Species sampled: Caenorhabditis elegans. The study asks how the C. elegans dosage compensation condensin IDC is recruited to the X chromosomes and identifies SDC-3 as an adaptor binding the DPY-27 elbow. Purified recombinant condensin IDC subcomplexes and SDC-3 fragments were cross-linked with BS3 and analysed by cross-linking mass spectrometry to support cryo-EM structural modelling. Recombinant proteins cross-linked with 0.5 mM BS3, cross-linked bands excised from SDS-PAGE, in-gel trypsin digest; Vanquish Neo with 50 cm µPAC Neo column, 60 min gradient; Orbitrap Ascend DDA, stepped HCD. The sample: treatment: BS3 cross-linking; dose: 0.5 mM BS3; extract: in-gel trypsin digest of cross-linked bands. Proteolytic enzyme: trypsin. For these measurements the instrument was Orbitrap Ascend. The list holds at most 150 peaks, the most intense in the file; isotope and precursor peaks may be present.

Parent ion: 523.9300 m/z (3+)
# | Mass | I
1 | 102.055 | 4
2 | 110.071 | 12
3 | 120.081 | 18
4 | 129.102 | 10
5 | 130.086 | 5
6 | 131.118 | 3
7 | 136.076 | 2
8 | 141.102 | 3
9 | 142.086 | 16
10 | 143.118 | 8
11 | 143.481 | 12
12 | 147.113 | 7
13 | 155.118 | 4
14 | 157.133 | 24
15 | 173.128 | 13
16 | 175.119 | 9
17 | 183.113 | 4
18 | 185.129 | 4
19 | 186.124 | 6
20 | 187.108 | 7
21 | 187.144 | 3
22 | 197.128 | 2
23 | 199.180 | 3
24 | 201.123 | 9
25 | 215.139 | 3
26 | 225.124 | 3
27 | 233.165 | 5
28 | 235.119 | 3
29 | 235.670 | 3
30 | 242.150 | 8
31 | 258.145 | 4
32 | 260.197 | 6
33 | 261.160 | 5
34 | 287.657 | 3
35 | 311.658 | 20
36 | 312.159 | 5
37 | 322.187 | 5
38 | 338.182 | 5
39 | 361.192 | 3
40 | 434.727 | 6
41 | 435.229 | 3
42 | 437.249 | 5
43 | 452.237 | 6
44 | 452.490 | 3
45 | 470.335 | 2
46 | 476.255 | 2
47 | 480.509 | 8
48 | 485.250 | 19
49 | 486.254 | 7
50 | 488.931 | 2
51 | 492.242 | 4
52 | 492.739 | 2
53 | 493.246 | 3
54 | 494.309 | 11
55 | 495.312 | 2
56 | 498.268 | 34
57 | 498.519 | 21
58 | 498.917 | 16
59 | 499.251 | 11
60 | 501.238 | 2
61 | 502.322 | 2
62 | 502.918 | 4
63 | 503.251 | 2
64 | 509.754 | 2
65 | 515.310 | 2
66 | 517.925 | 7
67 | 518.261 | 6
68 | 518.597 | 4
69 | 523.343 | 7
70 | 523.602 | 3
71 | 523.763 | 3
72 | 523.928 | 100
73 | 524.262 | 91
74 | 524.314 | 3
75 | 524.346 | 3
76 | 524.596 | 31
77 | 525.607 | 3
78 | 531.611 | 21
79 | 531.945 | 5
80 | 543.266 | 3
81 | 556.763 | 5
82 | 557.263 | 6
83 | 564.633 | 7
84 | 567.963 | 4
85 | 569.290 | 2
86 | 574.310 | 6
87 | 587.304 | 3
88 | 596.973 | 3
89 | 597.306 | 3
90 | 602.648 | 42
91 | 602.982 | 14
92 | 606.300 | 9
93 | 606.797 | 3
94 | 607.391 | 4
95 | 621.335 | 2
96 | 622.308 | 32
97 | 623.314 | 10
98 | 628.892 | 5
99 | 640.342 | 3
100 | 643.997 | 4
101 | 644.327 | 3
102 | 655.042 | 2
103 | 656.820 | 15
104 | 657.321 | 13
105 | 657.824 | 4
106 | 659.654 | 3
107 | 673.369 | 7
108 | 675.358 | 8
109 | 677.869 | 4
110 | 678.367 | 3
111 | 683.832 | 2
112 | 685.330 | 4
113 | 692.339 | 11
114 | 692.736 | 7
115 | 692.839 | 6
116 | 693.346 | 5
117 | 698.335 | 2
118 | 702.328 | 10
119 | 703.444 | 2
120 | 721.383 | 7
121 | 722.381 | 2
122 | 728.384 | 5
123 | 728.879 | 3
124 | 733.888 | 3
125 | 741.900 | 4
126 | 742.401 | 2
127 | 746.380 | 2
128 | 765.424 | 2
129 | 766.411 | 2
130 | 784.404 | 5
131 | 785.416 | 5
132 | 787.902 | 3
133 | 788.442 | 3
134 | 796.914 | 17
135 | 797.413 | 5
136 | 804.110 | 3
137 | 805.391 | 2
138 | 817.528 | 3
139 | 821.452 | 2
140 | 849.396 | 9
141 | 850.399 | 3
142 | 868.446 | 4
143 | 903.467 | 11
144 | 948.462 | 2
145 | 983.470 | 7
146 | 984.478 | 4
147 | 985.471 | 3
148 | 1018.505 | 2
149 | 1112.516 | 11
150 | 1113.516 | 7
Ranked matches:
1. K(+58.01)ATVEDFVHYFR	0.75
2. other	0.25
Measured neutral mass: 1568.768 Da
Fragment matches:
imm(E): 102.055
imm(H): 110.071
imm(F): 120.081
imm(Y): 136.076
y1: 175.119
b2: 258.145
y4++: 311.658
y4++ 13C: 312.159
y2: 322.187
y5++: 361.192
y6++: 434.727
y6++ 13C: 435.229
y3: 485.250
y3 13C: 486.254
y7++: 492.242
y7++ 13C: 492.739
y7++ 13C2: 493.246
parent-H2O+++: 517.925
parent-H2O+++ 13C: 518.261
parent-H2O+++ 13C2: 518.597
parent+++: 523.928
parent+++ 13C: 524.262
parent+++ 13C2: 524.596
b9++: 543.266
y8++: 556.763
y8++ 13C: 557.263
b5-H2O: 569.290
b5: 587.304
y9++: 606.300
y9++ 13C: 606.797
y4: 622.308
y4 13C: 623.314
y10++: 656.820
y10++ 13C: 657.321
y10++ 13C2: 657.824
y11-NH3++: 683.832
y11++: 692.339
y11++ 13C: 692.839
y11++ 13C2: 693.346
b11++: 698.335
b6: 702.328
y5: 721.383
y5 13C: 722.381
b7: 849.396
b7 13C: 850.399
y6: 868.446
b8: 948.462
y7: 983.470
y7 13C: 984.478
y8: 1112.516
y8 13C: 1113.516